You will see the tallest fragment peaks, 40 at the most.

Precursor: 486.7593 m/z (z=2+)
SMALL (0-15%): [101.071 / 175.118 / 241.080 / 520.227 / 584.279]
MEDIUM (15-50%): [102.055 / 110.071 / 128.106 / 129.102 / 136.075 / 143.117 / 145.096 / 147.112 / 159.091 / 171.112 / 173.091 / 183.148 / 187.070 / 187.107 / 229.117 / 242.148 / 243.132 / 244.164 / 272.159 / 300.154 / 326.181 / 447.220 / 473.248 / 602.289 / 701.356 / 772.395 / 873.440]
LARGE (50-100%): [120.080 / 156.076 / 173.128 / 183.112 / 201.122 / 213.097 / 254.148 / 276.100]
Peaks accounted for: imm E (102.055), imm H (110.071), imm F (120.080), AV-CO internal (143.117), TA-CO internal (145.096), y(1) (156.076), AV internal (171.112), TA internal (173.091), a(2) (173.128), b(2)-H2O (183.112), b(2) (201.122), y(2) (213.097), VE internal (229.117), a(3) (244.164), b(3)-H2O (254.148), b(3) (272.159), AVE internal (300.154), y(3) (326.181), AVEF internal (447.220), y(4) (473.248), y(5)-H2O (584.279), y(5) (602.289), y(6) (701.356), y(7) (772.395), y(8) (873.440)
Match: VTAVEFLGH - 0.99
Elemental formula: C45H69N11O13 | Mass error: -3.7 ppm | Backbone bonds with an ion: 8 of 8 | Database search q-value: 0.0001 | From protein: Dihydrolipoyl dehydrogenase (LOC116287806, A0A6P8H1U8) | Neutral mass: 971.504 Da | Order taken from the database: none

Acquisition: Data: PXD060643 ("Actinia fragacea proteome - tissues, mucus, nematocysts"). Source species: Actinia fragacea. Recorded for this sample: extract: SDT buffer protein extract, trypsin digest. The protein sample was treated with trypsin for digestion. The fragmentation method was HCD, and the measurements were made on Q Exactive HF.